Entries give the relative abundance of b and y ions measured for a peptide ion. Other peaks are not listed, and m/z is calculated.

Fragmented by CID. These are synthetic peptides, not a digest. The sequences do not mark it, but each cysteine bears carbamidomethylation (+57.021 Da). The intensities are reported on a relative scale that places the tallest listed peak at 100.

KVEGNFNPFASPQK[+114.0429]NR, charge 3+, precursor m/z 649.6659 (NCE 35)
228.171 1 b2
289.162 5 y2
357.213 5 b3
378.709 60 y5++
395.198 13 b7++
414.235 3 b4
422.225 32 y6++
443.725 26 b8++
457.744 6 y7++
517.259 11 b9++
528.278 7 b5
531.300 19 y3
552.777 20 b10++
579.804 53 y9++
596.293 12 b11++
636.826 15 y10++
659.358 14 y4
675.346 16 b6
708.849 2 b13++
710.360 3 y11++
756.411 100 y5
767.381 3 y12++
789.389 55 b7
795.892 8 y13++
829.918 8 b14++
843.443 81 y6
860.414 23 y14++
886.442 6 b8
909.948 29 y15++
914.480 59 y7
1033.510 9 b9
1061.549 4 y8
1104.547 19 b10
1158.601 5 y9
1191.579 16 b11

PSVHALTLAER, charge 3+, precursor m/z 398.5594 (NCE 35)
175.119 12 y1
185.092 6 b2
211.113 10 b4++
244.645 10 y4++
246.632 29 b5++
295.169 12 y5++
303.174 73 b6++
304.162 14 y2
351.711 10 y6++
353.698 41 b7++
375.199 75 y3
387.229 16 y7++
410.240 10 b8++
421.219 20 b4
445.758 12 b9++
455.759 8 y8++
488.283 53 y4
492.257 41 b5
505.293 14 y9++
510.280 10 b10++
548.809 31 y10++
589.330 100 y5
605.341 16 b6
702.414 12 y6
706.388 10 b7
773.452 4 y7

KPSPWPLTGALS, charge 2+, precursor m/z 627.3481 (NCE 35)
219.134 6 y2
226.155 2 b2
313.187 2 b3
347.193 1 y4
448.240 4 y5
482.766 1 b9++
518.285 41 b10++
561.324 14 y6
574.827 100 b11++
596.319 30 b5
658.377 18 y7
806.456 10 b7
907.504 13 b8
941.509 3 y9
964.525 3 b9
1028.541 5 y10
1035.562 35 b10
1148.646 2 b11